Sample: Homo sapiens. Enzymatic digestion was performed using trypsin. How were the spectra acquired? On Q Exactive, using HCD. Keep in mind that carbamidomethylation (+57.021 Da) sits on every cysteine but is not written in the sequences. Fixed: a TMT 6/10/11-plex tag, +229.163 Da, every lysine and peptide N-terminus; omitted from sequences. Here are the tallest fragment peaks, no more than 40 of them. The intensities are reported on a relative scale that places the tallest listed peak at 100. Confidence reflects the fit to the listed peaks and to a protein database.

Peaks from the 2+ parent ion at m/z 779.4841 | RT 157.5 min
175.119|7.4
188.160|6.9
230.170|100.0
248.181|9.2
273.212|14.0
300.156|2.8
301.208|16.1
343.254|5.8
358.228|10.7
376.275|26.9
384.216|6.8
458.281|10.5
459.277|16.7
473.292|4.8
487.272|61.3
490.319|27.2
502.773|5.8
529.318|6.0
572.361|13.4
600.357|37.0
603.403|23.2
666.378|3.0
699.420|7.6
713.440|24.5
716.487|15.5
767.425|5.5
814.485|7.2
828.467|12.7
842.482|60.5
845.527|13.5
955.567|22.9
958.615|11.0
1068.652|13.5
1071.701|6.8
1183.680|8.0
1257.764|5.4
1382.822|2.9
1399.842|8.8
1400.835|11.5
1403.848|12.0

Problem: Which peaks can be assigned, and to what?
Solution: {"y1 +K": 376.28, "y2 +N": 490.32, "y3 +I": 603.40, "y4 +I": 716.49, "y5 +E": 845.53, "y6 +I": 958.62, "y7 +I": 1071.70, "y9 +GE": 1257.76, "b1 +A": 301.21, "b2 +G": 358.23, "b3 +E": 487.27, "b4 +I": 600.36, "b5 +I": 713.44, "b6 +E": 842.48, "b7 +I": 955.57, "b8 +I": 1068.65, "y2-NH3": 473.29, "a1": 273.21, "a3": 459.28, "a4": 572.36, "a6": 814.49, "int(GEI)": 300.16, "tag ion": 230.17}

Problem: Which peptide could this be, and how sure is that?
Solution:
* AGEIIEIINK | confident

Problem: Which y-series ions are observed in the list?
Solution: y1, y2, y3, y4, y5, y6, y7 and y9.

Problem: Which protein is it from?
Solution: Nucleoside diphosphate kinase homolog 7 (NME7, Q9Y5B8), residues 106 to 115.

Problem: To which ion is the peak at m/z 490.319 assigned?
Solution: The peak at m/z 490.319 is assigned to y2, which represents the last 2 residues (NK), charge 1+.

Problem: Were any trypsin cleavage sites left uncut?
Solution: Missed cleavages: none.